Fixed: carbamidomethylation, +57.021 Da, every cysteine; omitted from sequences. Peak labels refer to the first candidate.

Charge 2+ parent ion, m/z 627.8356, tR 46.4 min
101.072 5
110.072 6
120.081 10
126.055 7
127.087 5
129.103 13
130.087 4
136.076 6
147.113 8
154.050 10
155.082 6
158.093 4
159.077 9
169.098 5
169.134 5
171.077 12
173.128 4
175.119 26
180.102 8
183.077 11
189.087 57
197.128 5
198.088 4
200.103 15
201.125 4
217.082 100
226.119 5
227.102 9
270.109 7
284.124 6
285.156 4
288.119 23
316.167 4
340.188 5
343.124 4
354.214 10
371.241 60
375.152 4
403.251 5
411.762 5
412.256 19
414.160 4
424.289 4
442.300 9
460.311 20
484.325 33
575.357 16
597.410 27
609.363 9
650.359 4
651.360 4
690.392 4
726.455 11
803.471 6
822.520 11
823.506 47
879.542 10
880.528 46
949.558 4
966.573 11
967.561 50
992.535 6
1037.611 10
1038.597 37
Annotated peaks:
175.119	y1 +R
371.241	y3 +PV
484.325	y4 +L
597.410	y5 +L
726.455	y6 +Q[Deamidated]
823.506	y7 +P
412.256	y7(2+)
880.528	y8 +G
967.561	y9 +S
1038.597	y10 +A
217.082	b2 +SE
288.119	b3 +A
375.152	b4 +S
158.093	y1-NH3
354.214	y3-NH3
949.558	y9-H2O
270.109	b3-H2O
414.160	b5-H2O
189.087	a2
127.087	GP-CO internal
155.082	GP internal
159.077	AS internal
169.134	PV-CO internal
197.128	PV internal
227.102	PQ[Deamidated] internal
284.124	GPQ[Deamidated] internal
340.188	PQ[Deamidated]L internal
Candidates, best first:
1. SEASGPQ[Deamidated]LLPVR: 99%
Mods: deamidation on Q7
Elemental formula: C54H91N15O19
Calculated monoisotopic mass: 1253.6616 Da
Explained intensity: 69%
Cleavages seen: 9 of 11
From protein: NAD kinase 2, mitochondrial (NADK2, Q4G0N4)
Protein positions: 262-273
Organism: Homo sapiens
Observed mass: 1253.657 Da
Stretches of unproven order: S1-E2, P10-V11

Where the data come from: Source organism: Homo sapiens. Experimental condition: material: liver tissue; method: LC-MS/MS, Q Exactive HF. Cleavage enzyme: trypsin. Note that fragmentation was by HCD.